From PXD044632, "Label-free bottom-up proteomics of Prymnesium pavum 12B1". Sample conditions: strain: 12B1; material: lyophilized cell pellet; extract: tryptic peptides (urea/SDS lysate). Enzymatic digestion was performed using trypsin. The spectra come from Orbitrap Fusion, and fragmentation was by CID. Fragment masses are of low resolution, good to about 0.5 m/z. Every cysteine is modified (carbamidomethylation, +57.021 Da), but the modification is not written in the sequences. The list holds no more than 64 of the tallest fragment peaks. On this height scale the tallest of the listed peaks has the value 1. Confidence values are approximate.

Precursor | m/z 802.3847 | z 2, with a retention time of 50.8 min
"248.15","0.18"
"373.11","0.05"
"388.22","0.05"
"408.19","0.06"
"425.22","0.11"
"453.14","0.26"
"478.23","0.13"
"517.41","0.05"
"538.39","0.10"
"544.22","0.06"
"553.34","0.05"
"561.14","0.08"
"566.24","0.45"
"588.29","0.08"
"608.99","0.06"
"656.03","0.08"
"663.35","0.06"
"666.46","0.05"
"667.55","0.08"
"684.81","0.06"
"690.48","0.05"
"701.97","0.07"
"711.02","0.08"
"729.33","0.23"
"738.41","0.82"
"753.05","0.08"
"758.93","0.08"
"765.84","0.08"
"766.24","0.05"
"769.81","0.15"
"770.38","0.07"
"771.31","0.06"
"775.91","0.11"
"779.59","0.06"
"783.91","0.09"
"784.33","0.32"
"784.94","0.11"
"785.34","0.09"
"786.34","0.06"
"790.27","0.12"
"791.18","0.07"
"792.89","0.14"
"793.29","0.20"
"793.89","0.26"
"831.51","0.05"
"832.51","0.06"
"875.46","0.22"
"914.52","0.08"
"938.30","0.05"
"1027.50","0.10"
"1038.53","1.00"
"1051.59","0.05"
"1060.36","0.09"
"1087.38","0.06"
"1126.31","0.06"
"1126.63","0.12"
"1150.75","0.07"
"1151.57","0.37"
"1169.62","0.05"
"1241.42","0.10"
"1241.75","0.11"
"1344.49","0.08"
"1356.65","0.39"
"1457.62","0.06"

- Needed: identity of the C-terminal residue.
  Lysine (K).

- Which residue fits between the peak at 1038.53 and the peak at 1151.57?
  Observed 113.04, residue mass 113.08, matched to leucine or isoleucine (L/I).

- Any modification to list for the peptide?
  None.

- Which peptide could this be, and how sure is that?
  1. SNNHIYGQIVDDTK, probability 99%

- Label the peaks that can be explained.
  y9 1038.53, b5 566.24, b12 1356.65, y10 1151.57, b4 453.14, b6 729.33, y8 875.46, p-H2O²⁺ 793.29, y2 248.15, y4 478.23, b10 1126.63, b11 1241.75, a4 425.22, a5 538.39, b9 1027.50, b8 914.52, y13²⁺ 758.93, y12²⁺ 701.97, b7 786.34, b13 1457.62, y6 690.48

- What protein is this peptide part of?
  Large ribosomal subunit protein uL18c (AB1Y20_009678, A0AB34K4W4), residues 61 to 74.

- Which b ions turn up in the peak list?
  b4, b5, b6, b7, b8, b9, b10, b11, b12 and b13.

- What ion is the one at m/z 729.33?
  m/z 729.33 corresponds to b6, i.e. the first 6 residues (SNNHIY), charge 1+.

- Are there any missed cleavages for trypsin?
  Count: 0.